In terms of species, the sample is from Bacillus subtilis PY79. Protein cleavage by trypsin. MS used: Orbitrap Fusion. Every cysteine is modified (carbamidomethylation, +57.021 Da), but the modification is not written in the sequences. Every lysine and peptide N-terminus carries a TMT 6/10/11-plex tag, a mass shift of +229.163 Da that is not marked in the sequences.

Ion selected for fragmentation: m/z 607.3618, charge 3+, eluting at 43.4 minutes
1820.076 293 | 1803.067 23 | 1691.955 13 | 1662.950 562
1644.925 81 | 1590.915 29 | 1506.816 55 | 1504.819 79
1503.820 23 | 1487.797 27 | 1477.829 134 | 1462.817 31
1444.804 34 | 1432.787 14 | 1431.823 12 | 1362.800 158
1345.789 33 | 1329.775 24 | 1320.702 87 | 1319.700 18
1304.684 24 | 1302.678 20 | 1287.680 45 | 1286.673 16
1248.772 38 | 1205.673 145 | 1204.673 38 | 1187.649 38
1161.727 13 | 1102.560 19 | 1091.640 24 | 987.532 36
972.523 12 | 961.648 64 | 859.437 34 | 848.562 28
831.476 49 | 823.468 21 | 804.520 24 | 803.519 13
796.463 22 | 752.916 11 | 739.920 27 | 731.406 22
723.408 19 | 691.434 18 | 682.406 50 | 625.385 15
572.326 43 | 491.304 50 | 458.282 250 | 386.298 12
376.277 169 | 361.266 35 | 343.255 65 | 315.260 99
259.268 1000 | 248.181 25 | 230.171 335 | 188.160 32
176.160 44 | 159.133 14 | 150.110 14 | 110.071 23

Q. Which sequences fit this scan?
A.
1. IN(+0.98)NSAELKDK - 0.98

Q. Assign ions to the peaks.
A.
y1	376.277
y2	491.304
y3	848.562
y4	961.648
y6	1161.727
y8	1362.800
y9	1477.829
b1	343.255
b2	458.282
b3	572.326
b6	859.437
b7	972.523
b8	1329.775
b9	1444.804
a1	315.260
precursor	1820.076
tag ion	230.171

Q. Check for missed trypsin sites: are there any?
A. 1 in total, after K8.